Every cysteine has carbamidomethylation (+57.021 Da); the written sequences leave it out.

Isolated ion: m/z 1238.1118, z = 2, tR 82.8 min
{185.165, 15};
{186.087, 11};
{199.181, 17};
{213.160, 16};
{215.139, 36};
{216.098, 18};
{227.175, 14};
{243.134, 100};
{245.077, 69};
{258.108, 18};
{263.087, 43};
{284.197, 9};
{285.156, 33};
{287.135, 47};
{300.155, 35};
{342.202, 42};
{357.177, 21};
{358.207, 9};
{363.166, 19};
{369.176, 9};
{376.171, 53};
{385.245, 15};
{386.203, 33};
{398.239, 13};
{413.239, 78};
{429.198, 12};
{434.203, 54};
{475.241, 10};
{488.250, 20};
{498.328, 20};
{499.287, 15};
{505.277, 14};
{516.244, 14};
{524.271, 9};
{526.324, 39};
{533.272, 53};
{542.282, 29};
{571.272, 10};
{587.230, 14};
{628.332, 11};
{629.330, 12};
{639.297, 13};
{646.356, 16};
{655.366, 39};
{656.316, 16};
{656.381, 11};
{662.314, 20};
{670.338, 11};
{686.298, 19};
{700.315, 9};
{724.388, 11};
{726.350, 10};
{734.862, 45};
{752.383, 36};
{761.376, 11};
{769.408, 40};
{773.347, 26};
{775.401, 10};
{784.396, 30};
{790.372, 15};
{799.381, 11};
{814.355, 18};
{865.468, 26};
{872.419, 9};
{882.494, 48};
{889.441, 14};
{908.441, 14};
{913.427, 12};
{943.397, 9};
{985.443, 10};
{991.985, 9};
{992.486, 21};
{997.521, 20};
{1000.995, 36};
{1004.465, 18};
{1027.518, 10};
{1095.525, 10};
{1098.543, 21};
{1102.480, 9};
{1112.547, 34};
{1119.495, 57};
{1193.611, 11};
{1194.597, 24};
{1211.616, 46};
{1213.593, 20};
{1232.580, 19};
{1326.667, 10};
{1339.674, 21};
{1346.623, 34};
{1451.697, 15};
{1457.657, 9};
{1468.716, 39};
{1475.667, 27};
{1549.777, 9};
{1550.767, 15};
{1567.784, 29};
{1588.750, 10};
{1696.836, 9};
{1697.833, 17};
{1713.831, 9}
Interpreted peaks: 263.09 y2 +ED, 376.17 y3 +I, 475.24 y4 +V, 908.44 y8, 227.18 b2 +LL, 342.20 b3 +D, 413.24 b4 +A, 526.32 b5 +L, 655.37 b6 +E, 769.41 b7 +N, 882.49 b8 +L, 997.52 b9 +D, 1112.55 b10 +D, 1211.62 b11 +V, 1339.67 b12 +Q, 1468.72 b13 +E, 1567.78 b14 +V, 245.08 y2-H2O, 752.38 b7-NH3, 865.47 b8-NH3, 1095.53 b10-NH3, 1193.61 b11-H2O, 1194.60 b11-NH3, 1451.70 b13-NH3, 1549.78 b14-H2O, 1550.77 b14-NH3, 1696.84 b15-H2O, 1697.83 b15-NH3, 199.18 a2, 385.25 a4, 498.33 a5, 284.20 int(AVI), 285.16 int(NAV), 287.14 int(TNA), 300.16 int(LDA), 357.18 int(LEN), 363.17 int(FTN), 386.20 int(TNAV), 398.24 int(NAVI), 429.20 int(DALE), 434.20 int(FTNA)
Suggested sequence: LLDALENLDDVQEVFTNAVIED
Probability correct: 99%
Precursor error: +1.1 ppm; Intensity explained: 52%; Backbone bonds with an ion: 16 of 21; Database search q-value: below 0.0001; Source protein: Probable transcriptional regulatory protein H16_A0916 (H16_A0916, Q0KD59); Location: 220-241; Species: Cupriavidus necator; Order not shown by the fragments: F15-A18, E21-D22

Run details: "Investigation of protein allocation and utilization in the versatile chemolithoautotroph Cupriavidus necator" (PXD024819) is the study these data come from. organism=Cupriavidus necator H16. Sample details: strain: H16 (DSM 428); genome: GCA_000009285.2; material: whole cells; setting: chemostat steady state; medium: minimal medium, ammonium limitation (fructose carbon source); dilution rate: 0.25 per hour. Peptides were generated by digestion with trypsin. Instrument and fragmentation method: Q Exactive HF, HCD.